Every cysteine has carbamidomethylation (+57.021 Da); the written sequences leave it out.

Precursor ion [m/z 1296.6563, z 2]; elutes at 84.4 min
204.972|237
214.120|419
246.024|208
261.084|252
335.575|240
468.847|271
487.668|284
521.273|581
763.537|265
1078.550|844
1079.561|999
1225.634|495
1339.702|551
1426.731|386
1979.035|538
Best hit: NVEEAAGNGAELVLFPEAFIGGYPK (0.60)
Precursor neutral mass: 2591.298 Da
Interpreted peaks: 214.120 -> b2, 521.273 -> y5, 1078.550 -> y10, 1079.561 -> y10+i, 1225.634 -> y11, 1979.035 -> y19

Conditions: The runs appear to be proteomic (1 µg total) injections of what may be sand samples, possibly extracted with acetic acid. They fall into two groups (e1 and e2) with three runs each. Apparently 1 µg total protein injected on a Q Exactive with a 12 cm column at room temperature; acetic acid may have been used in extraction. The proteins were cleaved with trypsin. The experiment used HCD for fragmentation.